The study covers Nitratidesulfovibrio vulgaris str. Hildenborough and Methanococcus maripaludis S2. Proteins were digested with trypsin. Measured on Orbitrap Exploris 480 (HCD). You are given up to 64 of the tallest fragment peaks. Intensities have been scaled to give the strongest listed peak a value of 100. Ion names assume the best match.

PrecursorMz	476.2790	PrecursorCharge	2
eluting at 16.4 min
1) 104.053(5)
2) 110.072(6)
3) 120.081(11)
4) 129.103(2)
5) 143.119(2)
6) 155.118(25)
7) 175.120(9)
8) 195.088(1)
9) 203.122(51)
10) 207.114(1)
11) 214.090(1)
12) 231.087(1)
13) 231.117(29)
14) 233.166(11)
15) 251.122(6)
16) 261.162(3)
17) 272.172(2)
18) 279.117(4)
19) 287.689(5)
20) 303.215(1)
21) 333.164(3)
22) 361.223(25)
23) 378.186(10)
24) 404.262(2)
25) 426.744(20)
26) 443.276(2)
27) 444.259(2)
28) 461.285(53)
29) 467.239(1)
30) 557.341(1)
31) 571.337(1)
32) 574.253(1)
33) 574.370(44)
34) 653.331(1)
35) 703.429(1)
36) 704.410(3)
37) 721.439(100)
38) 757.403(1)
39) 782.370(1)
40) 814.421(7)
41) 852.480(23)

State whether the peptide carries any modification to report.
The answer is no.

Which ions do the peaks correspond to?
mz,ion
175.120,y1
303.215,y2
404.262,y3
461.285,y4
574.370,y5
287.689,y5^2
721.439,y6
361.223,y6^2
852.480,y7
426.744,y7^2
231.117,b2
378.186,b3
443.276,y4-18
444.259,y4-17
557.341,y5-17
703.429,y6-18
704.410,y6-17
203.122,a2
233.166,int FI-28
251.122,int MF-28
261.162,int FI
279.117,int MF
104.053,Imm-M
120.081,Imm-F

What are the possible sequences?
VMFIGTKR
Estimated confidence: 0.99

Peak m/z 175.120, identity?
The identity of the m/z 175.120 peak is y1: the last residue (R), charge 1+.

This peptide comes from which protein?
Small ribosomal subunit protein uS2 (rpsB, Q72DQ5, Nitratidesulfovibrio vulgaris), residues 67 to 74.

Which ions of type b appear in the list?
b2 and b3.